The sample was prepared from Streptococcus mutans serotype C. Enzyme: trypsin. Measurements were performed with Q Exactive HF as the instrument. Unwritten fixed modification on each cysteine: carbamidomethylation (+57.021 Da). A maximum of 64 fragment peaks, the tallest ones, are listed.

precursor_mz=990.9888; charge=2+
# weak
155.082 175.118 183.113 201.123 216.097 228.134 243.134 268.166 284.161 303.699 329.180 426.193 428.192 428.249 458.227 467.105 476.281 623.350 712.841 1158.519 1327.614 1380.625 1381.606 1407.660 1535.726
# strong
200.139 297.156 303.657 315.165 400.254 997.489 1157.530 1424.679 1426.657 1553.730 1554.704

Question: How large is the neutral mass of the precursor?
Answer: Computed: 1979.963 Da. Method: (m/z − 1.00728) × 2.

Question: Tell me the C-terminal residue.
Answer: Arginine [R].

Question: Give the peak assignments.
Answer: 175.118: y1 +R, 476.281: y4 +STI, 623.350: y5 +F, 997.489: y9, 1157.530: y10 +C, 1327.614: y12 +GL, 1424.679: y13 +P, 712.841: y13++, 1553.730: y14 +E, 201.123: b2 +VT, 315.165: b3 +N, 428.249: b4 +I, 1407.660: y13-NH3, 183.113: b2-H2O, 297.156: b3-H2O, 400.254: a4, 155.082: internal PG, 200.139: internal NI-CO, 216.097: internal TN, 228.134: internal NI, 243.134: internal IE, 268.166: internal PGL, 329.180: internal TNI, 428.192: internal PGLC

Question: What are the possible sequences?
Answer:
- VTNIEPGLCGSTEFSTIR: 99%